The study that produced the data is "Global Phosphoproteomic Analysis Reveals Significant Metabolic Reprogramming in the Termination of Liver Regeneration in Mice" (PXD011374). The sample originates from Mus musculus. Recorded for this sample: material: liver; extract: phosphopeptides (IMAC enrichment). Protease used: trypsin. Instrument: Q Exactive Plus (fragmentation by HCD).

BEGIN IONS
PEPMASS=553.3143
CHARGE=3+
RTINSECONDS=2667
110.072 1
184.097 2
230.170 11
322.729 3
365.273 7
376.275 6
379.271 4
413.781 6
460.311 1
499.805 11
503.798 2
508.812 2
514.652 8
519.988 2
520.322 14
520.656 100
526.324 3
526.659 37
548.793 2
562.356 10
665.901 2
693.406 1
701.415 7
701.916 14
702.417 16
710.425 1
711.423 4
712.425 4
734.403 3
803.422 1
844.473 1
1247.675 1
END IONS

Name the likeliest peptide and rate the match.
(tmt)-K(tmt)GIS(ph)GDWK(tmt)
Reliability: 99%

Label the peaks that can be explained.
230.170 -> intact tag, 322.729 -> b2++, 376.275 -> y1, 379.271 -> b3++, 413.781 -> b4-H3PO4++, 499.805 -> b6-H3PO4++, 520.656 -> prec-H3PO4+++, 548.793 -> b6++, 562.356 -> y2, 734.403 -> y4, 803.422 -> y5-H3PO4

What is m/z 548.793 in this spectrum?
At m/z 548.793 the ion is b6++, which denotes the first 6 residues (KGISGD), charge 2+.